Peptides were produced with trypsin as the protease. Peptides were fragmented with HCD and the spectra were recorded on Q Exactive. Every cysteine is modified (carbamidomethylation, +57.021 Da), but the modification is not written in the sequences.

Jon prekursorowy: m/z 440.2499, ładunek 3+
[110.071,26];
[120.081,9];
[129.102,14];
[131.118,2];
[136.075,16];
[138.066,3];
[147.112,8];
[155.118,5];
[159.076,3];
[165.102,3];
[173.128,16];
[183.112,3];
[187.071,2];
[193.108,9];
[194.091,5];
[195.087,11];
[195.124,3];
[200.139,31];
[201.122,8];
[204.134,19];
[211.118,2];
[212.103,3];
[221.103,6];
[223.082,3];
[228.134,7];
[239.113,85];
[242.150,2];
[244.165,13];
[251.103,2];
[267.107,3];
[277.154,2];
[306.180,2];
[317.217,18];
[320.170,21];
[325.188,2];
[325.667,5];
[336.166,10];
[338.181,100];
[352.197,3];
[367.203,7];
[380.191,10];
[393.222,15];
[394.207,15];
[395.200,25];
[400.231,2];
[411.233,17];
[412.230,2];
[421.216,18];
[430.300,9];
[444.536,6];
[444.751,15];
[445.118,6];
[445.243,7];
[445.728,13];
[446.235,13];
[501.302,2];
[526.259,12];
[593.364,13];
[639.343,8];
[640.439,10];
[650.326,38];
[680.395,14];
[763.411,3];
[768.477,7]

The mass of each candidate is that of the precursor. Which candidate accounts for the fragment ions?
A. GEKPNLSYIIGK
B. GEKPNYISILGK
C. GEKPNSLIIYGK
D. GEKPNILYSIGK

Answer: A

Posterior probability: 99%
Fragment matches:
y1-H2O	129.102
Y immonium	136.075
y1	147.112
a2	159.076
b2	187.071
y2	204.134
y3	317.217
int PNL	325.188
b4-H2O	394.207
y4	430.300
b5	526.259
y5	593.364
b6	639.343
y6	680.395